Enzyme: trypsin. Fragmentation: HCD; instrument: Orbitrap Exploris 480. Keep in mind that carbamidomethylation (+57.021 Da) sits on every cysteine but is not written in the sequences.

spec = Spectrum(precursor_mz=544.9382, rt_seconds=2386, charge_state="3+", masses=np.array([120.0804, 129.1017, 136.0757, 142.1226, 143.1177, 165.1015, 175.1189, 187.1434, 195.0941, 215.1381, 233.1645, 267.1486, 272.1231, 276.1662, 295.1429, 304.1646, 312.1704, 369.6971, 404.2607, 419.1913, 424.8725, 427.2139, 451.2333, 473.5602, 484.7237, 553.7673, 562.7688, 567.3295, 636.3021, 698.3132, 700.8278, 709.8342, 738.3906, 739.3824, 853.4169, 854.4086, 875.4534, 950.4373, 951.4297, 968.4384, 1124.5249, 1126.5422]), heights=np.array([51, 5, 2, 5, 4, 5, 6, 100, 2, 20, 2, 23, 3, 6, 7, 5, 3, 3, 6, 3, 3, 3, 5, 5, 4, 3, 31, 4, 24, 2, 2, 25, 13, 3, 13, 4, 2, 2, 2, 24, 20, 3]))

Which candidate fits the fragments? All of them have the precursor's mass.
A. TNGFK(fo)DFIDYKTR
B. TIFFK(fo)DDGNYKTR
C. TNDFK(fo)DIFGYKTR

B. Matched b and y ions by option: 4 for A, 15 for B and 4 for C.

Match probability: 90%
Assigned peaks: [(175.1189, "y1+"), (276.1662, "y2+"), (404.2607, "y3+"), (567.3295, "y4+"), (738.3906, "y6+"), (369.6971, "y6++"), (853.4169, "y7+"), (427.2139, "y7++"), (968.4384, "y8+"), (484.7237, "y8++"), (1124.5249, "y9+"), (562.7688, "y9++"), (636.3021, "y10++"), (709.8342, "y11++"), (473.5602, "y11+++"), (215.1381, "b2+"), (950.4373, "y8-H2O+"), (553.7673, "y9-H2O++"), (700.8278, "y11-H2O++"), (187.1434, "a2+"), (267.1486, "internal FF-CO"), (272.1231, "internal K(fo)D"), (295.1429, "internal FF"), (304.1646, "internal FK(fo)"), (419.1913, "internal FK(fo)D"), (451.2333, "internal FFK(fo)"), (120.0804, "imm F"), (136.0757, "imm Y")]